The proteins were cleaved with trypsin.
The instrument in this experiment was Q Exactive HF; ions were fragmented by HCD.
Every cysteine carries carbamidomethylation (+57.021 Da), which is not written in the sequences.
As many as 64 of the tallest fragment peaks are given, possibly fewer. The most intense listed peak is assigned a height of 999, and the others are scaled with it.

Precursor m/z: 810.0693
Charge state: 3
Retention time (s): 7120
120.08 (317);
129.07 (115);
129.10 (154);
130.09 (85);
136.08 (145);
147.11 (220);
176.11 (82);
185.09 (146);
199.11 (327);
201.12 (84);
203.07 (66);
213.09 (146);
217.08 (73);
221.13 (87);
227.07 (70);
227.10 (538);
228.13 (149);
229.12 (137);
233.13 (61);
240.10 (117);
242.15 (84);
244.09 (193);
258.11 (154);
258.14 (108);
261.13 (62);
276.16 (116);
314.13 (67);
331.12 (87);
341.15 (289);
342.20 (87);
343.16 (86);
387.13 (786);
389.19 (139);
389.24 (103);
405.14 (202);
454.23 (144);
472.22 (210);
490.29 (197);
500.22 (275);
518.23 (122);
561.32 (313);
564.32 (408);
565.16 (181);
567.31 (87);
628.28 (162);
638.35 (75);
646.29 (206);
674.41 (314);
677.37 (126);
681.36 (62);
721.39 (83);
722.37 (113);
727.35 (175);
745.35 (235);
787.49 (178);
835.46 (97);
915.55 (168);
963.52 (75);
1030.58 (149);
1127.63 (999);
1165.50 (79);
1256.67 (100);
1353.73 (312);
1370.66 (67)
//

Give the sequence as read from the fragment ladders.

Given a precursor m/z of 810.0693 and a charge of 3+, the neutral mass equals 2427.186 Da.

y fragments, read from the C-terminus, starting with one water and one proton (19.018):
y1 147.11: +128.09 = K
y2 276.16: +129.05 = E
y3 389.24: +113.08 = L/I
y4 490.29: +101.05 = T
y5 561.32: +71.03 = A
y6 674.41: +113.09 = L/I
y7 787.49: +113.08 = L/I
y8 915.55: +128.06 = Q
y9 1030.58: +115.03 = D
y10 1127.63: +97.05 = P
y11 1256.67: +129.04 = E
y12 1353.73: +97.06 = P
Going from the last y ion to the whole peptide (MH+): 1074.46 = residues not identified by this step

For the b series, read from the N-terminus and start from a proton (1.007):
b2 258.11: +257.10 = possibly A + W, or C(+57.02) + P, or E + Q (order not shown)
b3 405.14: +147.03 = M(+15.99)
b4 518.23: +113.09 = L/I
b5 646.29: +128.06 = Q
b6 745.35: +99.06 = V

Between the cleavages of b 745.35 and y 1353.73, by the precursor mass: 330.12 = residues not identified by this step

The steps fix {257.10}M[Oxidation]LQV{330.12}PEPDQLLATLEK, where a mass stands for residues that they leave open. L stands for leucine or isoleucine, which have the same mass.

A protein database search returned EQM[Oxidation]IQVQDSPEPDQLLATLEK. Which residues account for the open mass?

EQ weighs 257.101, for the gap of 257.10.
QDS weighs 330.118, for the gap of 330.12.
Whole peptide: calculated 2427.184 Da, measured 2427.186.

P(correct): 0.99
Marked peaks: 129.10 [y1-H2O] | 130.09 [y1-NH3] | 147.11 [y1] | 185.09 [int(SP)] | 199.11 [int(PE-CO)] | 203.07 [int(DS)] | 213.09 [int(PD)] | 227.10 [int(PE)] | 228.13 [int(QV)] | 233.13 [int(M[Oxidation]I-CO)] | 240.10 [b2-H2O] | 242.15 [int(IQ)] | 244.09 [int(QD)] | 258.11 [b2] | 258.14 [y2-H2O] | 261.13 [int(M[Oxidation]I)] | 276.16 [y2] | 314.13 [int(SPE)] | 331.12 [int(QDS)] | 341.15 [b3-CH4SO] | 343.16 [int(VQD)] | 387.13 [b3-H2O] | 389.19 [int(QM[Oxidation]I)] | 389.24 [y3] | 405.14 [b3] | 454.23 [b4-CH4SO] | 490.29 [y4] | 500.22 [b4-H2O] | 518.23 [b4] | 561.32 [y5] | 564.32 [y10(2+)] | 567.31 [int(PDQLL)] | 628.28 [b5-H2O] | 638.35 [int(PDQLLA)] | 646.29 [b5] | 674.41 [y6] | 677.37 [y12(2+)] | 681.36 [b6-CH4SO] | 727.35 [b6-H2O] | 745.35 [b6] | 787.49 [y7] | 915.55 [y8] | 1030.58 [y9] | 1127.63 [y10] | 1256.67 [y11] | 1353.73 [y12]